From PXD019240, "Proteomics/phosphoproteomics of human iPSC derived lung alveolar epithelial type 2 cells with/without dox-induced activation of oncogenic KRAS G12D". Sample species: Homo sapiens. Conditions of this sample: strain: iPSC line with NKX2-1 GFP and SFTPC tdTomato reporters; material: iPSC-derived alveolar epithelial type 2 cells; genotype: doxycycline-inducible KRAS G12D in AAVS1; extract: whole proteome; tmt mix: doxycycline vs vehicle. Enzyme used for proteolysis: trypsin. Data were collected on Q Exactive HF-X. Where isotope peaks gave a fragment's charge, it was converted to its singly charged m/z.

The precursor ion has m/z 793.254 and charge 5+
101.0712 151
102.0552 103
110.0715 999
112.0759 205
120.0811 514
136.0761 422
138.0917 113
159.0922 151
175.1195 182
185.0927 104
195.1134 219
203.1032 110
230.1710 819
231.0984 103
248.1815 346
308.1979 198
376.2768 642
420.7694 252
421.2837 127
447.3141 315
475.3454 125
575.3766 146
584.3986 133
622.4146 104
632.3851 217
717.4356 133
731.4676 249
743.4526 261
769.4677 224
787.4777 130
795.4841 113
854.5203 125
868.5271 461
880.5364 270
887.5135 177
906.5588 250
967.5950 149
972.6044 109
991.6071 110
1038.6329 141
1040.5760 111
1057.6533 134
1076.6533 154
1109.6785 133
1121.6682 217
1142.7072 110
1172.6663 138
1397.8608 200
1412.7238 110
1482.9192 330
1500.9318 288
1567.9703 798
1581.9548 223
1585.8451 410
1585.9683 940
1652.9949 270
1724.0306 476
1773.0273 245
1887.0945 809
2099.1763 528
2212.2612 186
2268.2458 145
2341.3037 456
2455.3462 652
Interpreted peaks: 376.2768 is y(1) +K(+229.16), 447.3141 is y(2) +A, 575.3766 is y(3) +Q, 887.5135 is y(6) +PSQ, 1040.5760 is b(7), 1581.9548 is b(10) +AIK(+229.16), 1652.9949 is b(11) +A, 1724.0306 is b(12) +A, 1887.0945 is b(13) +Y, 2099.1763 is b(15) +PD, 2212.2612 is b(16) +L, 2341.3037 is b(17) +E, 2455.3462 is b(18) +N, 308.1979 is internal PPL, 421.2837 is internal PPLL, 101.0712 is imm Q, 102.0552 is imm E, 110.0715 is imm H, 120.0811 is imm F, 136.0761 is imm Y, 230.1710 is intact tag
Suggested sequence: (+229.16)-LQEVFGHAIK(+229.16)AAYPDLENPPLLVTPSQQAK(+229.16) (confidence 90%)
PTMs: a TMT 6/10/11-plex tag on the N-terminus, a TMT 6/10/11-plex tag on K10 and a TMT 6/10/11-plex tag on K30; Elemental formula: C174[13C]12H296N41[15N]3O50; Monoisotopic mass: 3961.2286 Da; Explained intensity: 47%; Backbone bonds with an ion: 13 of 29; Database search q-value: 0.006; Protein: Arginine--tRNA ligase, cytoplasmic (RARS1, P54136)